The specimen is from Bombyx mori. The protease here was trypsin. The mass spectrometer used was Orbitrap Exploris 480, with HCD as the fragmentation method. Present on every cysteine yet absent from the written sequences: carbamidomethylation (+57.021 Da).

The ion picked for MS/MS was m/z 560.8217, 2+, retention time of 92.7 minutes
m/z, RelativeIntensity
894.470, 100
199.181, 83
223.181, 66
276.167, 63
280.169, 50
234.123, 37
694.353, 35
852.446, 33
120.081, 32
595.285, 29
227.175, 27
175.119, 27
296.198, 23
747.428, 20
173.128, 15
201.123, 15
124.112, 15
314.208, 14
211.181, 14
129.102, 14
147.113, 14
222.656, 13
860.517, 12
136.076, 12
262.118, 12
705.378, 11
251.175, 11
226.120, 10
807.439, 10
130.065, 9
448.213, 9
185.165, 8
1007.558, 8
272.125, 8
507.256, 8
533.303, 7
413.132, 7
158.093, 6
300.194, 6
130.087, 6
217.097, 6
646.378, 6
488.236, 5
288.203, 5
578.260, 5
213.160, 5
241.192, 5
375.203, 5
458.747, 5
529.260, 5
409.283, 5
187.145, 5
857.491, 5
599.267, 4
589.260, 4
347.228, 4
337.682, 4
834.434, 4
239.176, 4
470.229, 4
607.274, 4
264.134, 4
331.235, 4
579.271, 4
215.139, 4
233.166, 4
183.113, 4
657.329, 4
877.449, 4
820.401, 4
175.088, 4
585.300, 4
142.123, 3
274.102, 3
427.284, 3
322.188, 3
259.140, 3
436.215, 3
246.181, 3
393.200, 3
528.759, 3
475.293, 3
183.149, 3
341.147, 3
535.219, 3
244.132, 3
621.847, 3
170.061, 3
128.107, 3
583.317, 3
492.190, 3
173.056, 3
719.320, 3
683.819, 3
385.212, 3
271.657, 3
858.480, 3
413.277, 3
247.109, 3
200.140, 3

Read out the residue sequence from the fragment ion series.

The precursor, m/z 560.8217 with charge state 2+, has neutral mass 1119.629 Da.

For the y series, read from the C-terminus and start from water plus a proton (19.018):
y1 175.119: +156.101 = R
y2 276.167: +101.048 = T
y4 448.213: +172.046 = a gap that fits D + G (order open)
y5 595.285: +147.072 = F
y6 694.353: +99.068 = V
y7 807.439: +113.086 = L/I
y8 894.470: +87.031 = S
y9 1007.558: +113.088 = L/I
MH+ - last y ion: 113.08 = L/I

With a proton (1.007) as the starting point, the b ladder from the N-terminus reads:
b2 227.175: +226.168 = perhaps L/I + L/I
b3 314.208: +87.033 = S

Together the steps give LLSLVF[gap 172.046]TR, with each open stretch written as its mass. L stands for leucine or isoleucine, which have the same mass.

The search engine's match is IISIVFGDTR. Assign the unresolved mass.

GD weighs 172.048, for the gap of 172.046.
The whole peptide comes to 1119.629 Da, against 1119.629 measured.

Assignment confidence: 0.99
Fragment matches:
120.08: F immonium
158.09: y1-NH3
173.06: internal GD
173.13: internal IS-CO
175.12: y1
183.11: internal IS-H2O
185.17: internal IV-CO
199.18: a2
201.12: internal IS
213.16: internal IV
227.18: b2
259.14: y2-NH3
274.10: internal GDT
276.17: y2
296.20: b3-H2O
300.19: internal SIV
314.21: b3
409.28: b4-H2O
413.28: internal ISIV
448.21: y4
578.26: y5-NH3
595.29: y5
694.35: y6
807.44: y7
877.45: y8-NH3
894.47: y8
1007.56: y9